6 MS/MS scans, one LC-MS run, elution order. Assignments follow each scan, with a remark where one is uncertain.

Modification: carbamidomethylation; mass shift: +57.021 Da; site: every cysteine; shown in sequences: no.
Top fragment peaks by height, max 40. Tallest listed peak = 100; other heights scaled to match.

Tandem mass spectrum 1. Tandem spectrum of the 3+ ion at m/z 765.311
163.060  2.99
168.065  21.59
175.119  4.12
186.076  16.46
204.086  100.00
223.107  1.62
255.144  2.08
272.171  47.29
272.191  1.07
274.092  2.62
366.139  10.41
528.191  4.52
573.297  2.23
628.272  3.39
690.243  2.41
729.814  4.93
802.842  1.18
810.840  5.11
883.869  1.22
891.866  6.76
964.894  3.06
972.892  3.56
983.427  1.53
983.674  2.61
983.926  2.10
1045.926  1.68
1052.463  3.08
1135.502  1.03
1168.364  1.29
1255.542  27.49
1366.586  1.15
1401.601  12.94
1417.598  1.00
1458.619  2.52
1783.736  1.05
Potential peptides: {"SYN(+1241.45)DSVDPR": "90%"}
Elemental formula: C91H144N16O52; Share of listed intensity explained: 91%; Precursor neutral mass: 2292.911 Da; Order not fixed by the main ion series: S1-D4, S5-D7
Explained peaks: HexNAc-2H2O oxonium at 168.07, y1 at 175.12, HexNAc-H2O oxonium at 186.08, HexNAc oxonium at 204.09, a2 at 223.11, y2-NH3 at 255.14, y2 at 272.17, HexHexNAc oxonium at 366.14, Hex2HexNAc oxonium at 528.19, y5 at 573.30, Y1++ at 628.27, Y2++ at 729.81, Y2+Fuc++ at 802.84, Y3++ at 810.84, Y4++ at 891.87, Y5++ at 972.89, Y0 at 1052.46, Y1 at 1255.54, Y1+Fuc at 1401.60, Y2 at 1458.62

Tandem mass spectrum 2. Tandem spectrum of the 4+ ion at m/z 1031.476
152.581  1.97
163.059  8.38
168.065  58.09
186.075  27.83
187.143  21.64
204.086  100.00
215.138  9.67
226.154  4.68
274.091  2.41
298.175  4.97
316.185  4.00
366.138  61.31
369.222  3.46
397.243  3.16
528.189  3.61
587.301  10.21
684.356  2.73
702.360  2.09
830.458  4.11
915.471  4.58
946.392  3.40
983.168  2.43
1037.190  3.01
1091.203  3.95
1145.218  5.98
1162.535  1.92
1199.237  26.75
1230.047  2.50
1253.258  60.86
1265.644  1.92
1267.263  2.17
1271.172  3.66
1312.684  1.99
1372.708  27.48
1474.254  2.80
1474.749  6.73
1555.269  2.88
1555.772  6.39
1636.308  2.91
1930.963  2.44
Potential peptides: not identified
Precursor neutral mass: 4121.875 Da

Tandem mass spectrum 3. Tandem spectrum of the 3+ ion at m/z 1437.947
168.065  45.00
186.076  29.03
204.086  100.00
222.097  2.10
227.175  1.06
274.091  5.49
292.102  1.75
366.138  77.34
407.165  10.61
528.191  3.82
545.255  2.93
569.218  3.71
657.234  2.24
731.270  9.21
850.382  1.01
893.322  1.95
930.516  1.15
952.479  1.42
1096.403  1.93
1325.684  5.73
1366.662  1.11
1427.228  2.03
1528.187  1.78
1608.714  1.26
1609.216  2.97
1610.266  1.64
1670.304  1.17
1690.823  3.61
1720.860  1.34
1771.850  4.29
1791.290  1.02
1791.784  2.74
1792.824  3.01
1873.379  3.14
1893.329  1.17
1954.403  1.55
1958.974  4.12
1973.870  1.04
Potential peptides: unidentified
Precursor neutral mass: 4310.819 Da

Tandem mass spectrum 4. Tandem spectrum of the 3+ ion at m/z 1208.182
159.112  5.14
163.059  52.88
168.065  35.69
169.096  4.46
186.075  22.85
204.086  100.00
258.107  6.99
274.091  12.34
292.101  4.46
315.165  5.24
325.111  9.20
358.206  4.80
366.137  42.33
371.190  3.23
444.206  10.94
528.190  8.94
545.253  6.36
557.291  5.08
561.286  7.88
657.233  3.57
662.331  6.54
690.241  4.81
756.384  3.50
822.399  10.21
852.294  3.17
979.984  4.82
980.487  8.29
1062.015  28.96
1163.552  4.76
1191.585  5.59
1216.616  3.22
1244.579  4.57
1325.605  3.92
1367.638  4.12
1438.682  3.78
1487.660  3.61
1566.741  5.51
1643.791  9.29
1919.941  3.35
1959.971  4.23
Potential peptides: {"SVQEIQATFFYFTPNK carrying about 1703 Da of N-glycan of unsettled composition": "90%"}
Precursor neutral mass: 3621.524 Da
Explained peaks: a2 at 159.11, HexNAc-2H2O oxonium at 168.07, b2-H2O at 169.10, HexNAc-H2O oxonium at 186.08, HexNAc oxonium at 204.09, internal QE at 258.11, b3 at 315.17, y3 at 358.21, HexHexNAc oxonium at 366.14, internal QEI at 371.19, b4 at 444.21, Hex2HexNAc oxonium at 528.19, b5 at 557.29, b7 at 756.38, Y1++ at 1062.02, Y2++ at 1163.55, Y3++ at 1244.58, Y4++ at 1325.61, Y0 at 1919.94

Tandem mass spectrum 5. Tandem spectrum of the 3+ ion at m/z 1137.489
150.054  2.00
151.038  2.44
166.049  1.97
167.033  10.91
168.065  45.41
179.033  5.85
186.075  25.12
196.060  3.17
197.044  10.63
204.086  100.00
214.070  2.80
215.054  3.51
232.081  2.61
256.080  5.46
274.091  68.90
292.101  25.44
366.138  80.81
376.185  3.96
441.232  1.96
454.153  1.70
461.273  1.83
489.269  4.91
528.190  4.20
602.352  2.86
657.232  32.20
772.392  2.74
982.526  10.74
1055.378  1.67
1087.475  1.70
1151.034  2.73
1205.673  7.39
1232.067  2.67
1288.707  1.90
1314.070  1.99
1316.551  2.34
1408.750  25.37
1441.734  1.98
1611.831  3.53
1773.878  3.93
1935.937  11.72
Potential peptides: {"LDFIILN(+2204.77)ETK": "90%"}
Elemental formula: C140H228N18O78; Share of listed intensity explained: 84%; Precursor neutral mass: 3409.445 Da; Order not fixed by the main ion series: L1-F3, L6-K10
Explained peaks: HexNAc-2H2O oxonium at 168.07, HexNAc-H2O oxonium at 186.08, HexNAc oxonium at 204.09, NeuAc-H2O oxonium at 274.09, NeuAc oxonium at 292.10, HexHexNAc oxonium at 366.14, b3 at 376.19, a4 at 461.27, b4 at 489.27, Hex2HexNAc oxonium at 528.19, b5 at 602.35, HexHexNAcNeuAc oxonium at 657.23, Y0 at 1205.67, Y1 at 1408.75, Y2 at 1611.83, Y3 at 1773.88, Y4 at 1935.94

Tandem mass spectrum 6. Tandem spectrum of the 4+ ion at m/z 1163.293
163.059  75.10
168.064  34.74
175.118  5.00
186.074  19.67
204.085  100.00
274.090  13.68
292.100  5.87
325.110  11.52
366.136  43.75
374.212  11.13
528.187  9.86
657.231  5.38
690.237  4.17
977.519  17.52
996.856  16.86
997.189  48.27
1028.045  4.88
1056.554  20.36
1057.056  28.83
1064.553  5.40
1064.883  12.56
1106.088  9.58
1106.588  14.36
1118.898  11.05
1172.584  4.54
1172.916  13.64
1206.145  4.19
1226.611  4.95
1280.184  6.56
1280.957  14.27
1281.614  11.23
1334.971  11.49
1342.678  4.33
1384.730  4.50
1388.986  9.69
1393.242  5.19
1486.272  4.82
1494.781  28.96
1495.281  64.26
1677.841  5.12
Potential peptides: {"LNFSLVGTPLSAFGNLRPVLAEDAQR, glycosylated (about 1865 Da of glycan, composition uncertain)": "90%"}
Precursor neutral mass: 4649.143 Da
Explained peaks: HexNAc-2H2O oxonium at 168.06, y1 at 175.12, HexNAc-H2O oxonium at 186.07, HexNAc oxonium at 204.09, HexHexNAc oxonium at 366.14, y3 at 374.21, Hex2HexNAc oxonium at 528.19, y18++ at 977.52, Y1+++ at 996.86, Y1+++ 13C at 997.19, y19++ at 1028.05, y20++ at 1056.55, y20++ 13C at 1057.06, Y2+++ at 1064.55, Y2+++ 13C at 1064.88, y21++ at 1106.09, y21++ 13C at 1106.59, Y4+++ at 1172.58, Y4+++ 13C at 1172.92, y23++ at 1206.15, Y5+++ at 1226.61, Y0++ at 1393.24, Y1++ at 1494.78, Y1++ 13C at 1495.28

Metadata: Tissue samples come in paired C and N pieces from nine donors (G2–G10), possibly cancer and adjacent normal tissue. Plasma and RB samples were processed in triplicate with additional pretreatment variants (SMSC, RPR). Proteolysis was carried out with trypsin. Acquired with HCD fragmentation.